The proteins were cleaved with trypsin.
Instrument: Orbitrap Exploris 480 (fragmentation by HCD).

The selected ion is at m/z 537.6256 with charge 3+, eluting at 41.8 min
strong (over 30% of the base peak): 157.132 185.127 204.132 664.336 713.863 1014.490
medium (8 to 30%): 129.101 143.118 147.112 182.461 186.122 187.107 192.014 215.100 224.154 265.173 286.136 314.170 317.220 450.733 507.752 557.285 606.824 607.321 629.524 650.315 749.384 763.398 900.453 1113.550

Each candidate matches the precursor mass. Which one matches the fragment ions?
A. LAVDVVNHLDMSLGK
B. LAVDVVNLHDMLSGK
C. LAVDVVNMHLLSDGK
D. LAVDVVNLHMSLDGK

A, LAVDVVNHLDMSLGK. b and y ion matches: 16 for A, 14 for B, 13 for C and 14 for D.

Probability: 99%
Labelled peaks:
y1-H2O	129.101
y1	147.112
a2	157.132
b2	185.127
y2-H2O	186.122
y2-NH3	187.107
y2	204.132
int. VD	215.100
int. AVD	286.136
int. VDV	314.170
y3	317.220
y8++	450.733
y9++	507.752
y10++	557.285
y11++	606.824
y11++ 13C	607.321
y6	650.315
y12++	664.336
y13++	713.863
y14++	749.384
y7	763.398
y8	900.453
y9	1014.490
y10	1113.550